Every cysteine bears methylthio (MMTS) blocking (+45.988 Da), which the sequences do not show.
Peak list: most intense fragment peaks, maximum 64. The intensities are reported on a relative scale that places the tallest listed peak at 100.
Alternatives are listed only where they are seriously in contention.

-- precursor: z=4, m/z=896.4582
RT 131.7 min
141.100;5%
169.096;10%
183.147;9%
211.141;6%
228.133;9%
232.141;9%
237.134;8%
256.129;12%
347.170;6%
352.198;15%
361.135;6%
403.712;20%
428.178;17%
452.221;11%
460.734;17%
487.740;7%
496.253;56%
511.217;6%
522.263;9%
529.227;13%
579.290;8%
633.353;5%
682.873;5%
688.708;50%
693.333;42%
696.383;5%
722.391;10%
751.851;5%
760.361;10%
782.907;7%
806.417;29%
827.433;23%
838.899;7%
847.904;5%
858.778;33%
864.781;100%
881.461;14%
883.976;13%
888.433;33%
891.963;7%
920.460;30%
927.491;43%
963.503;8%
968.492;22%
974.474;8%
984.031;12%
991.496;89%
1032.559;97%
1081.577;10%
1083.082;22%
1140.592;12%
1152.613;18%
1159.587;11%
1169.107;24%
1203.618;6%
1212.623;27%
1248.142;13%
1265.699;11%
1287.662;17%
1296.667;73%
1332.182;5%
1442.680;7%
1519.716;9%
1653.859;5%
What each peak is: y2 = 232.141; y6 = 696.383; y8 = 881.461; y9 = 968.492; y10 = 1081.577; y11 = 1152.613; y12 = 1265.699; y12^2+ = 633.353; y16 = 1653.859; y16^2+ = 827.433; y17^2+ = 883.976; y18^2+ = 927.491; y19^2+ = 984.031; y20^2+ = 1032.559; y20^3+ = 688.708; y21^2+ = 1083.082; y21^3+ = 722.391; y22^2+ = 1140.592; y23^2+ = 1169.107; y24^2+ = 1212.623; y25^2+ = 1248.142; y26^2+ = 1296.667; y26^3+ = 864.781; y27^2+ = 1332.182; b2 = 237.134; b5 = 522.263; b6 = 579.290; b7 = 693.333; b7^2+ = 347.170; b8 = 806.417; b8^2+ = 403.712; b9 = 920.460; b9^2+ = 460.734; b10 = 991.496; b10^2+ = 496.253; b12 = 1159.587; b16 = 1519.716; b16^2+ = 760.361; y24-H2O^2+ = 1203.618; y26-H2O^2+ = 1287.662; b9-NH3^2+ = 452.221; b10-NH3 = 974.474; b10-NH3^2+ = 487.740; b16-NH3^2+ = 751.851; a10 = 963.503; parent-H2O^4+ = 891.963; int AP = 169.096; int NI = 228.133; int PAS = 256.129; int SGDT = 361.135; int PASGD = 428.178; int PASGDT = 529.227
Sequence: HVGDLGNINAPASGDTPISISDSVIALSGQHDVIGR (confidence 99%)
Formula: C152H248N46O54
Precursor mass error: -1.0 ppm
Cleavages seen: 24 of 35
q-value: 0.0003
Source protein: Superoxide dismutase [Cu-Zn] (HPBE_LOCUS20394, A0A183GDQ7)
Position in protein: 107-142
Neutral mass: 3581.804 Da
Residues whose order the peaks leave open: H1-V2, G3-L5, S21-V24, G29-Q30, H31-I34, G35-R36

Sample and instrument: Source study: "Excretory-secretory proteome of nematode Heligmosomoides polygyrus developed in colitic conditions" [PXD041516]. Material from Heligmosomoides polygyrus bakeri was analysed. The peptides come from proteins digested with trypsin. Mass spectrometer used: LTQ Orbitrap Elite.